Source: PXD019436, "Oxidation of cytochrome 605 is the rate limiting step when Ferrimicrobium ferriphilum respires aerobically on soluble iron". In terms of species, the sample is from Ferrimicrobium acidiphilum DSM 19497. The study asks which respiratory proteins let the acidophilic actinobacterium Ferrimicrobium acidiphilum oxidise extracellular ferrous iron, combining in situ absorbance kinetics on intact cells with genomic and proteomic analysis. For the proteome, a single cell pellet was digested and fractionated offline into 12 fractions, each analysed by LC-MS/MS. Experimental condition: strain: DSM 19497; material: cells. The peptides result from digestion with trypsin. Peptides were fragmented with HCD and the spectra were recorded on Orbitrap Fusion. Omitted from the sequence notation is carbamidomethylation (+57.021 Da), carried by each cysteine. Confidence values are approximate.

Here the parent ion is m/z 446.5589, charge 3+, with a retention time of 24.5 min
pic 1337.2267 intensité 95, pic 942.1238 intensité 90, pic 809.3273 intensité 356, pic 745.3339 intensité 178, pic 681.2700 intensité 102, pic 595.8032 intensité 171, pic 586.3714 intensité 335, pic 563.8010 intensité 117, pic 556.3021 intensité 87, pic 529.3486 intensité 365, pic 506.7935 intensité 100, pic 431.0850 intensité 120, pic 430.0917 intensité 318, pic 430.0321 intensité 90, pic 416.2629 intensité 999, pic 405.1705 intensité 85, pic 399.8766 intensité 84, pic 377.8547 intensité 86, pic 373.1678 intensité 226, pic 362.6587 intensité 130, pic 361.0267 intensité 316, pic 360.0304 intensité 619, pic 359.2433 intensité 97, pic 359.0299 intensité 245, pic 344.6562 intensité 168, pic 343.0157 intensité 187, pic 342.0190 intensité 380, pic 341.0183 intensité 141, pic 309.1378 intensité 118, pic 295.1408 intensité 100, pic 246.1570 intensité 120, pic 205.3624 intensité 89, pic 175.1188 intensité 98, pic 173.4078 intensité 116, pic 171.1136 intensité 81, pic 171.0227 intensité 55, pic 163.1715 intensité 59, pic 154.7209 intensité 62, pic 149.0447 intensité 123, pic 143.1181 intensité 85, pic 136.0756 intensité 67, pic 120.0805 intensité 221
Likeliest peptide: FDRDM[+15.9949]AGLGLAR - almost certain
Modified residues: oxidation on M5
Explained intensity: 42%
Backbone bonds with an ion: 8 of 11
Neutral mass: 1336.655 Da
Identified fragments:
  120.0805 immonium F
  175.1188 y1+
  246.1570 y2+
  359.2433 y3+
  405.1705 b7++
  416.2629 y4+
  529.3486 y5+
  563.8010 y11-CH4SO++
  586.3714 y6+
  595.8032 y11++
  681.2700 b5+
  745.3339 b7-CH4SO+
  809.3273 b7+